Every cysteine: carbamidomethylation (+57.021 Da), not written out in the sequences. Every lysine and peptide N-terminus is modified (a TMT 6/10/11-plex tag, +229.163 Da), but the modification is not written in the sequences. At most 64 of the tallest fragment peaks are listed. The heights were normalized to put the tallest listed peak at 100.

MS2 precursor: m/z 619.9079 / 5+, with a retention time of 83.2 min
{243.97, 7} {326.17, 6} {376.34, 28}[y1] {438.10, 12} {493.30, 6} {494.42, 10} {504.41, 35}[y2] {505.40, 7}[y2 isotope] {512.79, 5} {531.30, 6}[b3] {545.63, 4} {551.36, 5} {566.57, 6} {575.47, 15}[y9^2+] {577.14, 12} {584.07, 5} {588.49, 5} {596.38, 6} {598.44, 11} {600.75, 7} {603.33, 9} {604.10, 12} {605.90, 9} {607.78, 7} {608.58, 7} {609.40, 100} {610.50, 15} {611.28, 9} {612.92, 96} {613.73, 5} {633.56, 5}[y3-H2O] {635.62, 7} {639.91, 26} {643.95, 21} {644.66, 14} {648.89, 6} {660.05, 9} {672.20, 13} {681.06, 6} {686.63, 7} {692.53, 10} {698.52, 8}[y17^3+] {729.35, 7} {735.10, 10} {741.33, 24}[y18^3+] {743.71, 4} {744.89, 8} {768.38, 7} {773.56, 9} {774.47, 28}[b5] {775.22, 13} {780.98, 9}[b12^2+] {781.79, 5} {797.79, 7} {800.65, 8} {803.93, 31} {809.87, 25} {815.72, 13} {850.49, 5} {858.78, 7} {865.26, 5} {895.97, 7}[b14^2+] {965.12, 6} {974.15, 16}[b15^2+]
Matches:
1. DGEDQTQDTELVETRPAGDGTFQK: confident, 99%
PTMs: only the fixed ones; Elemental formula: C124[13C]8H209N33[15N]2O50; Theoretical neutral mass: 3094.5097 Da; Matched intensity: 22%; Neutral mass: 3094.503 Da; Stretches of unproven order: D1-E3, D4-Q5, D8-V12, E13-T14, P16-F22

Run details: The analysed material came from Homo sapiens. Protease: trypsin. Measured on Orbitrap Fusion Lumos (CID). Fragment m/z values are accurate only to about 0.5.